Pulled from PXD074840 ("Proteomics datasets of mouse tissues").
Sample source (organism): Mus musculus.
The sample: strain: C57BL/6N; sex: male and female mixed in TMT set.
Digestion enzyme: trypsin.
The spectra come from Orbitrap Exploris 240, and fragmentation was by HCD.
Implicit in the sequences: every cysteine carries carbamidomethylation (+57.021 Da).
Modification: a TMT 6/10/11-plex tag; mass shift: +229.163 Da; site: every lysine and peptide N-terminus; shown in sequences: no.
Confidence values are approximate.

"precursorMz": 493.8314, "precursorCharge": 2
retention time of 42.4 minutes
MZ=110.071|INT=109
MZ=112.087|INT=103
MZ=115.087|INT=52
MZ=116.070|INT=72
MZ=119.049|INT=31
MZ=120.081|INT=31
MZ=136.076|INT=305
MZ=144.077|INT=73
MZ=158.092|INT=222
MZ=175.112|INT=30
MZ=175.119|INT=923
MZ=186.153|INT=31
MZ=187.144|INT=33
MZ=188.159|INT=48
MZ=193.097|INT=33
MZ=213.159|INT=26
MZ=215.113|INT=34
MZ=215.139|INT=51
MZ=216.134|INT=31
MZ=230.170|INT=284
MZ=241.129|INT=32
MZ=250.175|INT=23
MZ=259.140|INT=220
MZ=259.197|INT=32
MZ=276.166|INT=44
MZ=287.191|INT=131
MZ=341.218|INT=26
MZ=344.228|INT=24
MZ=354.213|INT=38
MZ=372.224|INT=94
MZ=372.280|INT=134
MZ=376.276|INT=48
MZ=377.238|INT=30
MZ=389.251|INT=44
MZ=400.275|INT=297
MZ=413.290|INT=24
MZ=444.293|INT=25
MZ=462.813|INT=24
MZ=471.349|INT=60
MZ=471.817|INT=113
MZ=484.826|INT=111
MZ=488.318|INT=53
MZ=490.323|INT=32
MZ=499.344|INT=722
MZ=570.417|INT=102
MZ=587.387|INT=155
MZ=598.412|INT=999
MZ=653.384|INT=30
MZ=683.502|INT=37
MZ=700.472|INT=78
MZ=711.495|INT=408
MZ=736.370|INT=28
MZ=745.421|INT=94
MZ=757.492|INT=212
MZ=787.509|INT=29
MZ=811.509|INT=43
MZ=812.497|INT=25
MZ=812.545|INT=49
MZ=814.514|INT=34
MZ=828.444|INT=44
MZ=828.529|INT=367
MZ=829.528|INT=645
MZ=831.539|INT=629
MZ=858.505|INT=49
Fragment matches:
598.412,b4+
175.119,y1+
499.344,b3+
711.495,b5+
400.275,b2+
230.170,intact tag
158.092,y1-NH3+
259.140,y2-NH3+
587.387,y5+
372.280,a2+
287.191,b1+
484.826,parent-H2O++
112.087,imm. R-NH3
570.417,a4+
372.224,y3-NH3+
700.472,y6+
471.349,a3+
488.318,y4+
215.139,LT internal
812.545,b6+
276.166,y2+
389.251,y3+
683.502,a5+
187.144,LT-CO internal
259.197,a1+
213.159,IV internal
Possible identities:
- GIVVLTR (99%)
Modified residues: only the fixed ones
Formula: C42[13C]4H84N11[15N]O11
Mass error: -0.5 ppm
Explained intensity: 60%
Cleavages seen: 6 of 6
Order taken from the database: none